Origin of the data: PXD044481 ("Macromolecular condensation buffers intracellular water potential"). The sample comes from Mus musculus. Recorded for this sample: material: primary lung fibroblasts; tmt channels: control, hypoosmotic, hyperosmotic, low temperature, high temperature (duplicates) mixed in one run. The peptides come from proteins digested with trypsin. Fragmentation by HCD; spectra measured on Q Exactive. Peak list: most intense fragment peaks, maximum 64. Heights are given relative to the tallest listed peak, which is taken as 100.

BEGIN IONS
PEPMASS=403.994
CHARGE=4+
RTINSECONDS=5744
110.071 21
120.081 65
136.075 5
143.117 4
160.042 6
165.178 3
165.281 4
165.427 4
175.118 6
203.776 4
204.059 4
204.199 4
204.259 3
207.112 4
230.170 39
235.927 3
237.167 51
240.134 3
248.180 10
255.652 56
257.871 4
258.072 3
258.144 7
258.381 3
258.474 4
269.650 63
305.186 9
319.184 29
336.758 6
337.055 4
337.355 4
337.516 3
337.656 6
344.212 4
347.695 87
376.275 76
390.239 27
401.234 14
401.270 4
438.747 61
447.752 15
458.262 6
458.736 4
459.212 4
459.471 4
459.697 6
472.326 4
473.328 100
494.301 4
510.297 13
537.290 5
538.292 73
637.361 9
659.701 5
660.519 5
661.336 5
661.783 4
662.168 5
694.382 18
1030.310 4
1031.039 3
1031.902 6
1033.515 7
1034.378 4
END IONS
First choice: (tmt)-NGHVGISFVPK(tmt), probability 99%
PTMs: a TMT 6/10/11-plex tag on the N-terminus and a TMT 6/10/11-plex tag on K11
Chemical formula: C69[13C]8H123N17[15N]2O18
Explained intensity: 73%
Protein's organism: Mus musculus
Order taken from the database: I6-S7, F8-V9
Identified fragments:
imm H 110.071
imm F 120.081
whole tag 230.170
y2 2+ 237.167
int(GIS-H2O) 240.134
int(GIS) 258.144
b3 2+ 269.650
b4 2+ 319.184
b1 344.212
b5 2+ 347.695
y1 376.275
b2 401.234
b7-H2O 2+ 438.747
b7 2+ 447.752
y2 473.328
a3 510.297
b3 538.292
b4 637.361
b5 694.382